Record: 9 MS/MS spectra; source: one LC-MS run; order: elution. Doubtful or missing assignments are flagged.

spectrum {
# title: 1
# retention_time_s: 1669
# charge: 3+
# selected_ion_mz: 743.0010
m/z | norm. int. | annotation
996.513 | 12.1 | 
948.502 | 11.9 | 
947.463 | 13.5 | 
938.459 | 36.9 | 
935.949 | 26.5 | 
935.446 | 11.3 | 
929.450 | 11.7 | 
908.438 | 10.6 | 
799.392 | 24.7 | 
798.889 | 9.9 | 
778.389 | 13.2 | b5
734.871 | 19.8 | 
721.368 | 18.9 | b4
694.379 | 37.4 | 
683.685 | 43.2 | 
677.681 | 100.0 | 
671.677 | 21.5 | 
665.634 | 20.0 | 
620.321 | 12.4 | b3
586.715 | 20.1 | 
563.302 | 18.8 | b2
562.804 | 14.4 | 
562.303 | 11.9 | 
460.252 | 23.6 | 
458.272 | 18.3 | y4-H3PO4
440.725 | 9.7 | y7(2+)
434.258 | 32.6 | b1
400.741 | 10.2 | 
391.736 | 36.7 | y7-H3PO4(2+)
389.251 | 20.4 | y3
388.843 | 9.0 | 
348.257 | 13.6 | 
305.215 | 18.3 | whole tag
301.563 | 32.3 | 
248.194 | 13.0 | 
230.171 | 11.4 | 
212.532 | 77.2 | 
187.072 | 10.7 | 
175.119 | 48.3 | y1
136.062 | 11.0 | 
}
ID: [TMTpro]-EEGTGESAGGS[Phospho]PARS[Phospho]LTR at M+1
Conf.: toss-up, 40%
Runners-up: [TMTpro]-EEGTGESAGGS[Phospho]PARSLT[Phospho]R at M+1 (long shot, 20%); [TMTpro]-EEGTGES[Phospho]AGGSPARS[Phospho]LTR at M+1 (long shot, 15%); [TMTpro]-EEGTGES[Phospho]AGGSPARSLT[Phospho]R at M+1 (long shot, 5%)

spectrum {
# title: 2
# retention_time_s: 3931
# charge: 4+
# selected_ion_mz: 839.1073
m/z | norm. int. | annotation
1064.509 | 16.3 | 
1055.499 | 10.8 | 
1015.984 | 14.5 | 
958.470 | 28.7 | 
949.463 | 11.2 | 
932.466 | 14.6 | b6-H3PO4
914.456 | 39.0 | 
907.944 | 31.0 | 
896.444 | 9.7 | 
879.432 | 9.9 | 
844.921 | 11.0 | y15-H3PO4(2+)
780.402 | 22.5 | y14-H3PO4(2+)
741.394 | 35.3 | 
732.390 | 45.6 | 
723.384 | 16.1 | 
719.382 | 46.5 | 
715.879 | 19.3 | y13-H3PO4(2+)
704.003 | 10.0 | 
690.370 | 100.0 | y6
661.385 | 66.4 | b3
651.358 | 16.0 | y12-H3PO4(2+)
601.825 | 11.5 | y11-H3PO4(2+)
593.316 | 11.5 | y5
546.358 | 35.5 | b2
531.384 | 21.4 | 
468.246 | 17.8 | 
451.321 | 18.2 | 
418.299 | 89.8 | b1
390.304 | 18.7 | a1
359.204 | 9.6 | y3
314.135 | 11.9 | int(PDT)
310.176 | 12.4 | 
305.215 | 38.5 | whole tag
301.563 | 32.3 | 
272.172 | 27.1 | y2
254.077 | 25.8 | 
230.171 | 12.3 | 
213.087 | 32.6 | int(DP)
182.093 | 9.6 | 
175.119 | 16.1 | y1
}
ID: [TMTpro]-LQDS[Phospho]SDPDTGS[Phospho]EEEVSSRLS[Phospho]PPHSPR
Conf.: long shot, 25%
Runners-up: [TMTpro]-LQDSS[Phospho]DPDTGS[Phospho]EEEVSSRLS[Phospho]PPHSPR (long shot, 20%); [TMTpro]-LQDS[Phospho]SDPDT[Phospho]GSEEEVSSRLS[Phospho]PPHSPR (long shot, 10%); [TMTpro]-LQDSS[Phospho]DPDT[Phospho]GSEEEVSSRLS[Phospho]PPHSPR (long shot, 10%)

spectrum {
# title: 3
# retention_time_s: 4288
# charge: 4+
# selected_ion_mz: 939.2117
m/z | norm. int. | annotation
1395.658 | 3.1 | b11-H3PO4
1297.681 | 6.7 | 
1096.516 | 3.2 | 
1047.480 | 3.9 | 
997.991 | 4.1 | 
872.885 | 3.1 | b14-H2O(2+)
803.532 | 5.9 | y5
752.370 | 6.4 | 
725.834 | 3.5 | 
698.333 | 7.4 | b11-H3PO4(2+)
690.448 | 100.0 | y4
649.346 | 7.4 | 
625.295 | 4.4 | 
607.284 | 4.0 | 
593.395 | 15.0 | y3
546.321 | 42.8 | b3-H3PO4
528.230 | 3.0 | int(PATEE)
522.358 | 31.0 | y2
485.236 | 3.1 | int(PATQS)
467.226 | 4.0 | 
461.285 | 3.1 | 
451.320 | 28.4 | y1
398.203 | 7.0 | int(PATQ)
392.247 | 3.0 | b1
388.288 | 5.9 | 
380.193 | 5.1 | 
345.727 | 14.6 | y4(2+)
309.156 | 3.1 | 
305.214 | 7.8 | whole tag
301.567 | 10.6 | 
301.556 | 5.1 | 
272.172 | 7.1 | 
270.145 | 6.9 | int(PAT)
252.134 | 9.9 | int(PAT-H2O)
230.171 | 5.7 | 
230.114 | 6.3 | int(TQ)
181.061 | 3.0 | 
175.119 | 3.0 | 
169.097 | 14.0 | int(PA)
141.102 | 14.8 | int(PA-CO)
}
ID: [TMTpro]-SAT[Phospho]PATDGRAT[Phospho]PATEESTVPATQSSALPAAK[TMTpro] at M+1
Conf.: toss-up, 55%
Runners-up: [TMTpro]-SAT[Phospho]PAT[Phospho]DGRATPATEESTVPATQSSALPAAK[TMTpro] at M+1 (long shot, 15%); [TMTpro]-SAT[Phospho]PATDGRAT[Phospho]PATEESTVPATQ[Deamidated]SSALPAAK[TMTpro] (long shot, 10%)

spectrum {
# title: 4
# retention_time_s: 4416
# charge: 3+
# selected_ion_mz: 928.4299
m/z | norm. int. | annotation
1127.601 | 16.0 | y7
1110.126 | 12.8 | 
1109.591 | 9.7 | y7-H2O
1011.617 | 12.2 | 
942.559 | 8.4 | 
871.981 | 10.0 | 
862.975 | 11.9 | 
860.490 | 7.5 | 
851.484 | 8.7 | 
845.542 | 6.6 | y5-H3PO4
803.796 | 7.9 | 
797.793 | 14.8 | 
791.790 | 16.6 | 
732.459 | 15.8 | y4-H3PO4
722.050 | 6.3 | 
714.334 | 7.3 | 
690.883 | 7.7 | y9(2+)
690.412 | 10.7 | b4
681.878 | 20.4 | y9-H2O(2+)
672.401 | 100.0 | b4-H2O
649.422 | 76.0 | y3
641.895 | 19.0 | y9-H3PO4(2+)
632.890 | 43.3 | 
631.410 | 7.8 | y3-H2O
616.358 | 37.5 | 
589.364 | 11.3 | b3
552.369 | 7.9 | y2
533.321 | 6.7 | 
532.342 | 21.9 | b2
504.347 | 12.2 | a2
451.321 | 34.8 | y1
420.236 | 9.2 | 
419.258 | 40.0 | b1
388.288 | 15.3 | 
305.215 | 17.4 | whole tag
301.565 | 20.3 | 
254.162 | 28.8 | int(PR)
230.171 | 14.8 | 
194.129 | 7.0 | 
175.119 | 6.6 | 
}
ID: [TMTpro]-NLGTPT[Phospho]S[Phospho]ST[Phospho]PRPSIT[Phospho]PTK[TMTpro]
Conf.: long shot, 20%
Runners-up: [TMTpro]-NLGTPTS[Phospho]S[Phospho]T[Phospho]PRPSIT[Phospho]PTK[TMTpro] (long shot, 15%); [TMTpro]-NLGT[Phospho]PTS[Phospho]ST[Phospho]PRPSIT[Phospho]PTK[TMTpro] (long shot, 15%); [TMTpro]-NLGTPT[Phospho]SS[Phospho]T[Phospho]PRPSIT[Phospho]PTK[TMTpro] (long shot, 10%)

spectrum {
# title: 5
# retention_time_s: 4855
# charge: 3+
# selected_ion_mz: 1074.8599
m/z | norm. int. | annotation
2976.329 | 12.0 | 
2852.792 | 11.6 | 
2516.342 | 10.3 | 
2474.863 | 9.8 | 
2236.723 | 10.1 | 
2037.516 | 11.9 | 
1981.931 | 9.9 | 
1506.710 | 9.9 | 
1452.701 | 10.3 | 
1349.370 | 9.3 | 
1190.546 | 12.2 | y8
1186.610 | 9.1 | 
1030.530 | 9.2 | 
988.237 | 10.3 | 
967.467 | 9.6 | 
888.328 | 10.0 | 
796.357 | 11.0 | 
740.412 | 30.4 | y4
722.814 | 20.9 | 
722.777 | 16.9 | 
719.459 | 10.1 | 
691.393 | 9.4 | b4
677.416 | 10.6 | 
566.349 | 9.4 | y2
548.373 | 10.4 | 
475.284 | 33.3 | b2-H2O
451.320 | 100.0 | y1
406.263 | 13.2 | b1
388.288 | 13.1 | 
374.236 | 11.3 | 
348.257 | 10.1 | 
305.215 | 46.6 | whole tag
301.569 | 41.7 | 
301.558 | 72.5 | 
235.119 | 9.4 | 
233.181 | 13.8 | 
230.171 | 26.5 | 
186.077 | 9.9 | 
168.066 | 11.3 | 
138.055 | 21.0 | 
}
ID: [TMTpro]-TSPTS[Phospho]GEGTRPGGIIHVYGDDSSDK[TMTpro] at M+1
Conf.: toss-up, 55%
Runners-up: [TMTpro]-TS[Phospho]PTSGEGTRPGGIIHVYGDDSSDK[TMTpro] at M+1 (long shot, 20%); [TMTpro]-TSPTSGEGT[Phospho]RPGGIIHVYGDDSSDK[TMTpro] at M+1 (long shot, 10%)

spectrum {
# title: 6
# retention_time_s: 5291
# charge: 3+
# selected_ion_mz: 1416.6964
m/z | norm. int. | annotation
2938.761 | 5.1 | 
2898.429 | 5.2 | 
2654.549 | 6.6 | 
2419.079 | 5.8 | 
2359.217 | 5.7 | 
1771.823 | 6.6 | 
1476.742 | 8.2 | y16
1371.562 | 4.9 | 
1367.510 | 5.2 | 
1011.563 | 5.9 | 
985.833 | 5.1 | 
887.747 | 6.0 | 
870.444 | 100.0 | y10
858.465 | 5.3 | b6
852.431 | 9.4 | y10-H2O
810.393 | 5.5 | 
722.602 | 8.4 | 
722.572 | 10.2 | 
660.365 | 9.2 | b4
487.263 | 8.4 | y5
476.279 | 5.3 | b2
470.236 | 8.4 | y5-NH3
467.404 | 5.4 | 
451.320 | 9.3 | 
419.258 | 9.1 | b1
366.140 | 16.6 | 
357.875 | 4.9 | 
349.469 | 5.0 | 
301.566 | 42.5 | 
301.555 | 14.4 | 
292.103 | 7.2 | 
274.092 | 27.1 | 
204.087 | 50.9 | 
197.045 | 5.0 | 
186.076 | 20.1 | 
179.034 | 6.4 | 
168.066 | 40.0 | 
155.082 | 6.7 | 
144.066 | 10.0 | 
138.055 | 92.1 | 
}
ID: [TMTpro]-NGPSPTT[Phospho]PQTPGPQK[TMTpro]ESPLS[Phospho]PPTVPDPGGATPGSAR at M+2
Conf.: long shot, 20%
Runners-up: [TMTpro]-NGPSPTT[Phospho]PQTPGPQK[TMTpro]ES[Phospho]PLSPPTVPDPGGATPGSAR at M+2 (long shot, 15%); [TMTpro]-NGPSPTT[Phospho]PQT[Phospho]PGPQK[TMTpro]ESPLSPPTVPDPGGATPGSAR at M+2 (long shot, 10%)

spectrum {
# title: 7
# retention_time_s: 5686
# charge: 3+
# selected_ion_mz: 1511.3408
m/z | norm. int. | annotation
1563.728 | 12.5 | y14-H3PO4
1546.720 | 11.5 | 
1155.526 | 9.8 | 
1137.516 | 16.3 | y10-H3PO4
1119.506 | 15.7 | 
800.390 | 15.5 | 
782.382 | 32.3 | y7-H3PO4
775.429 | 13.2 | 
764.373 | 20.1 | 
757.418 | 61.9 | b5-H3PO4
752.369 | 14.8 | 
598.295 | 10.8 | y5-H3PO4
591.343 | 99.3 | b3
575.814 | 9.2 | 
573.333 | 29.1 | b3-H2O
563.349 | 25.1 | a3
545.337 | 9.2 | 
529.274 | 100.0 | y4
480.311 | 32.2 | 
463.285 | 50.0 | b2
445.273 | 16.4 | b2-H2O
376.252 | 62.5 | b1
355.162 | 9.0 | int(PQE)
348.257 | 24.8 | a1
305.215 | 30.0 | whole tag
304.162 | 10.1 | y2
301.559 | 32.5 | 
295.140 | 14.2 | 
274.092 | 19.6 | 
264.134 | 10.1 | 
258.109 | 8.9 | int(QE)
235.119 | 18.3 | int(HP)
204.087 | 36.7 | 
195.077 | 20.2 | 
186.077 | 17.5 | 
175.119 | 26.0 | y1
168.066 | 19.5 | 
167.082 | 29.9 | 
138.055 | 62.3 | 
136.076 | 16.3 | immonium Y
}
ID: [TMTpro]-ASQPS[Phospho]PPAQEAGYSTLAQSYTPDHPSELPEEPSS[Phospho]PQER at M+2
Conf.: toss-up, 50%
Runners-up: [TMTpro]-ASQPSPPAQEAGYSTLAQSYT[Phospho]PDHPSELPEEPSS[Phospho]PQER at M+2 (long shot, 10%)

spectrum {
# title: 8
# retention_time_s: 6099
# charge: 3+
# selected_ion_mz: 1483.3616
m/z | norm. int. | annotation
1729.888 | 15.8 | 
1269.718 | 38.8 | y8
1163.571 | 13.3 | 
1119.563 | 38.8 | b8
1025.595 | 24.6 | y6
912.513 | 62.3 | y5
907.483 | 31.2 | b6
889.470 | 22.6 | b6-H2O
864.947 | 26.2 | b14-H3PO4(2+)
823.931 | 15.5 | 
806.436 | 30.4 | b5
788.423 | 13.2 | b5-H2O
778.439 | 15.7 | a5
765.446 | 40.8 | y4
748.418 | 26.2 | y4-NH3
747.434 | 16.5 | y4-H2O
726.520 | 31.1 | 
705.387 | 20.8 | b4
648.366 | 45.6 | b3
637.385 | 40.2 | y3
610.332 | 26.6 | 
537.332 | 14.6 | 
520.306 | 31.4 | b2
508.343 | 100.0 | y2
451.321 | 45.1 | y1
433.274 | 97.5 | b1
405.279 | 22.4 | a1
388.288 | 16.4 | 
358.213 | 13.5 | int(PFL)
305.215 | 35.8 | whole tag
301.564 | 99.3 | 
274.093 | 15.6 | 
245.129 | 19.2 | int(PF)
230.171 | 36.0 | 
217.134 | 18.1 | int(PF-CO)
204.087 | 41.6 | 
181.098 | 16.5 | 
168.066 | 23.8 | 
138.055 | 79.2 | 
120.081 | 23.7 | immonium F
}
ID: [TMTpro]-QSQGTTPDTT[Phospho]PARTPTEEGT[Phospho]PTSEQNPFLFQEGK[TMTpro] at M+2
Conf.: long shot, 25%
Runners-up: [TMTpro]-QSQGTTPDTTPART[Phospho]PTEEGT[Phospho]PTSEQNPFLFQEGK[TMTpro] at M+2 (long shot, 15%); [TMTpro]-QSQGTTPDTT[Phospho]PARTPTEEGTPTS[Phospho]EQNPFLFQEGK[TMTpro] at M+2 (long shot, 10%); [TMTpro]-QSQGTTPDTT[Phospho]PARTPTEEGTPT[Phospho]SEQNPFLFQEGK[TMTpro] at M+2 (long shot, 5%)

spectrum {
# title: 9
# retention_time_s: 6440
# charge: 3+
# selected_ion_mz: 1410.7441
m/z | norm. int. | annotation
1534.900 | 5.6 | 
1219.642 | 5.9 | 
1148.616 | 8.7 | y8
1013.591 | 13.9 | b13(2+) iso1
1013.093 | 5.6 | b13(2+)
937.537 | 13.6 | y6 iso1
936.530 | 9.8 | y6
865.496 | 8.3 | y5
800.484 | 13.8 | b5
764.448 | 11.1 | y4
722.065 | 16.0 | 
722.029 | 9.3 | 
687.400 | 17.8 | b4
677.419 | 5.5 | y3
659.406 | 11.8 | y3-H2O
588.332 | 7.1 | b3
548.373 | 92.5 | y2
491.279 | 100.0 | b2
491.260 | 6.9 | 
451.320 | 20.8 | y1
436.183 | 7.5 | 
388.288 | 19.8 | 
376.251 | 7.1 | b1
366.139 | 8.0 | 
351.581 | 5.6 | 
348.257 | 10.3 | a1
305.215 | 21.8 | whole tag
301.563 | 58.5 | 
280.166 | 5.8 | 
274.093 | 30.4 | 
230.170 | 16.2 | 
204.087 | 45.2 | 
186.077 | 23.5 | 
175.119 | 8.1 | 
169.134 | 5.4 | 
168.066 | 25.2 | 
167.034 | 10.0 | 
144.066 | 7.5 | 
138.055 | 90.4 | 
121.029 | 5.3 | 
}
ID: [TMTpro]-ADPVLLNNHSNLK[TMTpro]PAPTVPAAPSS[Phospho]PDATSEPK[TMTpro] at M+2
Conf.: long shot, 25%
Runners-up: [TMTpro]-ADPVLLNNHSN[Deamidated]LK[TMTpro]PAPT[Phospho]VPAAPSSPDATSEPK[TMTpro] at M+1 (long shot, 15%); [TMTpro]-ADPVLLNN[Deamidated]HSNLK[TMTpro]PAPT[Phospho]VPAAPSSPDATSEPK[TMTpro] at M+1 (long shot, 15%); [TMTpro]-ADPVLLN[Deamidated]NHSNLK[TMTpro]PAPT[Phospho]VPAAPSSPDATSEPK[TMTpro] at M+1 (long shot, 10%)

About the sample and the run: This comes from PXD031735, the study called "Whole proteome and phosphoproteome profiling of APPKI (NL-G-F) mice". The sample was obtained from Mus musculus. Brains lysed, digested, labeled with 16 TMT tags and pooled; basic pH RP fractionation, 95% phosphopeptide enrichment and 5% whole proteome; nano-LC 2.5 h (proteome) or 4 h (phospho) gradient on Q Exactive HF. Conditions of this sample: material: brain. The enzyme used for digestion was trypsin. Mass spectrometer: Q Exactive HF. Fragmentation method: HCD.